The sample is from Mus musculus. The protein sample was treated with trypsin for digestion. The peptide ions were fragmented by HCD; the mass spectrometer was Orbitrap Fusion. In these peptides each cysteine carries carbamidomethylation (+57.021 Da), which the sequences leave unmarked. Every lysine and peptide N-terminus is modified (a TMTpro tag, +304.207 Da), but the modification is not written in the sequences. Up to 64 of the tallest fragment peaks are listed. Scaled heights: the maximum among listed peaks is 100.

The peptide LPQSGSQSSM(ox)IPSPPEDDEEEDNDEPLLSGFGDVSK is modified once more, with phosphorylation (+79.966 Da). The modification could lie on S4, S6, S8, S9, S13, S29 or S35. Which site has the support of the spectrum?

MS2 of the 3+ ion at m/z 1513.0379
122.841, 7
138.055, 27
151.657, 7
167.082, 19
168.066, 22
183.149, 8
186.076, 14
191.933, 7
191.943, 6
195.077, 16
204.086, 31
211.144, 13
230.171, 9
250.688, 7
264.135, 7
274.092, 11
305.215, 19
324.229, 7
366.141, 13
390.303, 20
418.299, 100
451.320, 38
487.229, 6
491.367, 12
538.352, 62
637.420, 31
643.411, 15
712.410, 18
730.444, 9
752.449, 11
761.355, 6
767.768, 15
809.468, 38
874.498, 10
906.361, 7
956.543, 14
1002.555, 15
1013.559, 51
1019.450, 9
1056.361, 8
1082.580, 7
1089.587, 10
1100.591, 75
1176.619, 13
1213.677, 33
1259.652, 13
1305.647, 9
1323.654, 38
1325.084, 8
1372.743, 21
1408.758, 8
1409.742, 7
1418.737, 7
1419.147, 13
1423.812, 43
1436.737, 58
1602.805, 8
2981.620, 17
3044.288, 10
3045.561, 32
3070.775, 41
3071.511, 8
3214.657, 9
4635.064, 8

Modified at S13: LPQSGSQSSM(ox)IPS(ph)PPEDDEEEDNDEPLLSGFGDVSK. Modification at S13 explains b9 at 1176.619, b10 at 1323.654 and b11 at 1436.737; modification at S9 does not. The evidence from b9 at 1176.619, b10 at 1323.654 and b11 at 1436.737 fits S13 and not S8. For b7 at 1002.555, b10 at 1323.654 and b11 at 1436.737, S13 gives a match and placement on S6 gives none.

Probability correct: 99%
Peak assignments:
m/z 183.15: internal IP-CO
m/z 211.14: internal IP
m/z 305.22: whole tag
m/z 324.23: internal PLL
m/z 390.30: a1
m/z 418.30: b1
m/z 451.32: y1
m/z 538.35: y2
m/z 637.42: y3
m/z 643.41: b3
m/z 712.41: y11++
m/z 730.44: b4
m/z 752.45: y4
m/z 809.47: y5
m/z 874.50: b6
m/z 956.54: y6
m/z 1002.56: b7
m/z 1013.56: y7
m/z 1082.58: y8-H2O
m/z 1089.59: b8
m/z 1100.59: y8
m/z 1176.62: b9
m/z 1213.68: y9
m/z 1259.65: b10-CH4SO
m/z 1305.65: b10-H2O
m/z 1323.65: b10
m/z 1372.74: b11-CH4SO
m/z 1418.74: b11-H2O
m/z 1419.15: y23++
m/z 1423.81: y11
m/z 1436.74: b11
m/z 1602.81: b13-H3PO4